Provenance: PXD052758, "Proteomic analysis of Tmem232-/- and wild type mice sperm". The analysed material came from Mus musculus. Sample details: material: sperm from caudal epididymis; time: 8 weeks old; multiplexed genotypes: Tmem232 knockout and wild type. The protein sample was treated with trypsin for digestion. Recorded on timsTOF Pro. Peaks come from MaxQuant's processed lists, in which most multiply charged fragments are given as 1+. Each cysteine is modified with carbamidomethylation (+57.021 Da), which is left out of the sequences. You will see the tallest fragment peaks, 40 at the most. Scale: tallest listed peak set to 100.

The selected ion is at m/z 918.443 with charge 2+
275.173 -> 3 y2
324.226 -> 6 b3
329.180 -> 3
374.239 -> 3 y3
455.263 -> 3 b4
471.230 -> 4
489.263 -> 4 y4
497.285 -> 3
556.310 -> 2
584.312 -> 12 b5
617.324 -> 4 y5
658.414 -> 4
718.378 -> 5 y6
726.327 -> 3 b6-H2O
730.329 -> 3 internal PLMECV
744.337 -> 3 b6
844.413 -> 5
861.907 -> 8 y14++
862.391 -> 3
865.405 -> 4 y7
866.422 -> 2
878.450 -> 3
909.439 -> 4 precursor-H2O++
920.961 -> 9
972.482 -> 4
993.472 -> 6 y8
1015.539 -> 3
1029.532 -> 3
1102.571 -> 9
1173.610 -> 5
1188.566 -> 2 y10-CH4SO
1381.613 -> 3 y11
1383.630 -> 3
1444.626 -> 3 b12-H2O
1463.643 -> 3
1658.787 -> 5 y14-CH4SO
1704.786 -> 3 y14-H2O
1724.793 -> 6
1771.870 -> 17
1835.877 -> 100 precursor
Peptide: LPLMECVQM[Oxidation]TQDVQK 0.99
Chemical formula: C76H130N20O26S3; Calculated mass: 1834.8627 Da; Explained intensity: 67%; Backbone bonds with an ion: 12 of 14; Organism: Mus musculus; Observed mass: 1834.871 Da; Order not shown by the fragments: P2-L3, Q14-K15